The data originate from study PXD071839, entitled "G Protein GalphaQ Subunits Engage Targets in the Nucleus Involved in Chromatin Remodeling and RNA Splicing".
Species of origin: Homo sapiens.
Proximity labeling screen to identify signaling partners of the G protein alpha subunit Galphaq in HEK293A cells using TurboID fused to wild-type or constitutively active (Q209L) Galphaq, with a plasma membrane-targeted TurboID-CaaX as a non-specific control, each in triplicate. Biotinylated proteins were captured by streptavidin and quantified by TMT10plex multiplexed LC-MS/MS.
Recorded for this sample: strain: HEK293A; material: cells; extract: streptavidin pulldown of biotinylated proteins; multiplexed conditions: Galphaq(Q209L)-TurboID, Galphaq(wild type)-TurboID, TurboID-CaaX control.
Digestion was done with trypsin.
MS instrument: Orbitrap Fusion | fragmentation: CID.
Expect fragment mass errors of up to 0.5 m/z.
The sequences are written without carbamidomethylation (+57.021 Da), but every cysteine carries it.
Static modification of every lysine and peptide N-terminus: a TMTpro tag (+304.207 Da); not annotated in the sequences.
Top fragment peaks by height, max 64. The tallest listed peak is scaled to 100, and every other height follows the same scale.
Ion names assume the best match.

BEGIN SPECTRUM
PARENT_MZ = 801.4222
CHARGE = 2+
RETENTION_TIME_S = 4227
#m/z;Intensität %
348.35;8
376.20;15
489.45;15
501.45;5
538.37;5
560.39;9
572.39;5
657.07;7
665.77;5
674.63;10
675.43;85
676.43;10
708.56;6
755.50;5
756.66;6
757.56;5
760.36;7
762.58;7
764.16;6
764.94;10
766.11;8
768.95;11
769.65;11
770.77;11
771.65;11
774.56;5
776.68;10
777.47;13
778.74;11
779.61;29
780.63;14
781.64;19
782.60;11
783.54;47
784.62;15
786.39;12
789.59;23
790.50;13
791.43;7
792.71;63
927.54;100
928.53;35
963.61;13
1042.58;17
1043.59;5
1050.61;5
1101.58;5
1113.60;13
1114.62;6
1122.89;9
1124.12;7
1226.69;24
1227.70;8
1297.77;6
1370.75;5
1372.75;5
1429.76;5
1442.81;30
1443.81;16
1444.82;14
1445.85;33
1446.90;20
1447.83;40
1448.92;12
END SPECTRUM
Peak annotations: 927.54 (y8+); 675.43 (b4+); 792.71 (precursor-H2O++); 928.53 (y8+ 13C); 1226.69 (y11+); 1042.58 (y9+); 489.45 (b2+); 376.20 (b1+); 790.50 (y7+); 1113.60 (y10+); 676.43 (b4+ 13C); 560.39 (b3+); 1227.70 (y11+ 13C); 348.35 (a1+); 791.43 (y7+ 13C); 1114.62 (y10+ 13C); 501.45 (y4+); 1101.58 (b8+); 572.39 (y5+); 1043.59 (y9+ 13C)
Candidate: ALADHSMAQTPR
Match probability: 99%
Elemental formula: C61[13C]7H113N19[15N]2O21S; Share of listed intensity explained: 44%; Bond coverage: 7 of 11; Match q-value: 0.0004; Measured neutral mass: 1600.830 Da; Residues the ladder does not order: S6-M7, Q9-R12